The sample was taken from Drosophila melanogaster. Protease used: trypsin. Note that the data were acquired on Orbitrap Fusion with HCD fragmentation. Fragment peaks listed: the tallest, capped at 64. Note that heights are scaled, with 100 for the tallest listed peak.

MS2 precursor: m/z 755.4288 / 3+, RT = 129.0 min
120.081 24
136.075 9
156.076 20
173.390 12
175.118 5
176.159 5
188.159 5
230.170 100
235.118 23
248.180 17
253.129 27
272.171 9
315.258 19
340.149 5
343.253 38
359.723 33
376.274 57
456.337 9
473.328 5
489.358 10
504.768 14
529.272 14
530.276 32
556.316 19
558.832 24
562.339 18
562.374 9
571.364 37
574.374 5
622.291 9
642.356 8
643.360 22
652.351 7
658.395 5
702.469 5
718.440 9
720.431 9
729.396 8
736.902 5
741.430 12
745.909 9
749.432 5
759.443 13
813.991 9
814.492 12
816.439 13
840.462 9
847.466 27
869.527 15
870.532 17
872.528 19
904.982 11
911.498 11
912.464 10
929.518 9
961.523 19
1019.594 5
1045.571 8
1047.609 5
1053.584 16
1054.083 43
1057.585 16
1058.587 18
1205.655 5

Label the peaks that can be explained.
m/z 376.274: y1
m/z 562.339: y3
m/z 718.440: y4
m/z 359.723: y4++
m/z 558.832: y8++
m/z 847.466: y13++
m/z 904.982: y14++
m/z 961.523: y15++
m/z 343.253: b1
m/z 456.337: b2
m/z 571.364: b3
m/z 658.395: b4
m/z 759.443: b5
m/z 872.528: b6
m/z 1019.594: b7
m/z 1205.655: b9
m/z 816.439: y5-NH3
m/z 929.518: y6-NH3
m/z 741.430: b5-H2O
m/z 315.258: a1
m/z 749.432: precursor-H2O+++
m/z 120.081: imm. F
m/z 230.170: intact tag

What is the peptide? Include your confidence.
(+229.16)-ILDSTLFEGLIDRGEK(+229.16)
Confidence: fairly confident, 90%
Not ruled out: none

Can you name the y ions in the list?
y1, y3, y4, y8, y13, y14 and y15.

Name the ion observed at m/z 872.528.
The peak at m/z 872.528 is b6: the first 6 residues (ILDSTL), charge 1+.

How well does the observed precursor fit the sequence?
Calculated m/z 755.4349 implies an error of -8.1 ppm.

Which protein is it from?
Muscle-specific protein 300 kDa (Msp300, M9MRD1), residues 3691 to 3706.